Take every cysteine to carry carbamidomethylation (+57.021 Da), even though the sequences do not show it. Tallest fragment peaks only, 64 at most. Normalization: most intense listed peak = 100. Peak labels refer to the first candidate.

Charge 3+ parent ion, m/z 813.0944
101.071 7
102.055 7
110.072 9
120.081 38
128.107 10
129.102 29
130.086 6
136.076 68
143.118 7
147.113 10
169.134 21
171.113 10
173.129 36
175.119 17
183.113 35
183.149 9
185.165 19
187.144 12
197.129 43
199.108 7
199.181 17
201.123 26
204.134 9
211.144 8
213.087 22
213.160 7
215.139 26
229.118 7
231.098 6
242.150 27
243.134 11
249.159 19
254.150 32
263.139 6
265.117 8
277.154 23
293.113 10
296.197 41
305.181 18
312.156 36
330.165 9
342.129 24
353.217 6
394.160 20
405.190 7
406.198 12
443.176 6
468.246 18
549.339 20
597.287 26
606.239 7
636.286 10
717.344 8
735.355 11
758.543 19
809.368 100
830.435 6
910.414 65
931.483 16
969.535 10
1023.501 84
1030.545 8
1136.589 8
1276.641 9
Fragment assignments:
  102.055 Imm-E
  129.102 y1-H2O
  130.086 y1-NH3
  136.076 Imm-Y
  143.118 int. LG-CO
  147.113 y1
  169.134 int. PV-CO
  171.113 int. LG
  173.129 a2
  183.113 b2-H2O
  185.165 int. VL-CO
  187.144 int. TI-CO
  197.129 int. PV
  199.108 int. TP
  201.123 b2
  204.134 y2
  213.087 int. PD
  213.160 int. VL
  215.139 int. TI
  231.098 int. TE
  243.134 int. LE
  249.159 int. YL-CO
  265.117 int. YT
  277.154 int. YL
  293.113 int. EY
  296.197 int. PVV
  305.181 y3
  312.156 b3-H2O
  330.165 b3
  342.129 int. PDE
  394.160 int. TEY
  405.190 y7++
  406.198 int. EYL
  443.176 int. TPDE
  468.246 y4
  597.287 y5
  606.239 int. PDEYT
  717.344 b6-H2O
  735.355 b6
  809.368 y7
  910.414 y8
  931.483 b8
  1023.501 y9
  1030.545 b9
  1136.589 y10
  1276.641 y12-H2O
Hits:
  VTEYLEPVVLGTIITPDEYTGK	0.99
Modifications: none
Formula: C112H177N23O37
Mass error: -2.5 ppm
From protein: Translation factor GUF1, mitochondrial (GUF1, Q8N442)
Location: 466-487
Taxon: Homo sapiens
Precursor neutral mass: 2436.261 Da
Residues whose order the peaks leave open: V1-T2, Y4-E6, P7-V8, L10-T12, P16-D17

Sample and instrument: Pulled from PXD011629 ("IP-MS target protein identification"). The sample: material: SDS-PAGE gel band of immunoprecipitate; treatment: immunoprecipitation with monoclonal antibody; extract: antibody pull-down, in-gel digest. The digestion used trypsin. The data were collected using HCD fragmentation.